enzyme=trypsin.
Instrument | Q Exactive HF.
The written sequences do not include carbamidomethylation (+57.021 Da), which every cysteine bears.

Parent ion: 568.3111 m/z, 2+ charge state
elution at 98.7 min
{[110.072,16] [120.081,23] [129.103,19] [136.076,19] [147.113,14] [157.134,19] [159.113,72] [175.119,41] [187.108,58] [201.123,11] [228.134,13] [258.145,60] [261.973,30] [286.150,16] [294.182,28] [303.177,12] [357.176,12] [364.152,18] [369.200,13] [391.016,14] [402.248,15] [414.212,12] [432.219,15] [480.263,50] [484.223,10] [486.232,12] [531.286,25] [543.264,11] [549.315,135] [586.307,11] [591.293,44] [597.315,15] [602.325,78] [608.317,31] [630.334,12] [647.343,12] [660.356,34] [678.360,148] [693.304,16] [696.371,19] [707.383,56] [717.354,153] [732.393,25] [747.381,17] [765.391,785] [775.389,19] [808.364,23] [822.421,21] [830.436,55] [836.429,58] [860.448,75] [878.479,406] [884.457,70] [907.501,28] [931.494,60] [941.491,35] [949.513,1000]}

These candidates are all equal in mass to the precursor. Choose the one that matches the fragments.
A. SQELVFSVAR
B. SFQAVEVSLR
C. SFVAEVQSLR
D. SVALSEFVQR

SVALSEFVQR, choice D. Match counts for b and y ions: 1 for A, 1 for B, 1 for C and 10 for D.

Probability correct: 99%
Annotation: 175.119 (y1), 303.177 (y2), 402.248 (y3), 549.315 (y4), 678.360 (y5), 765.391 (y6), 878.479 (y7), 949.513 (y8), 187.108 (b2), 258.145 (b3), 286.150 (y2-17), 747.381 (y6-18), 931.494 (y8-18), 159.113 (a2), 201.123 (LS internal), 228.134 (VQ internal), 364.152 (SEF internal), 120.081 (imm. F)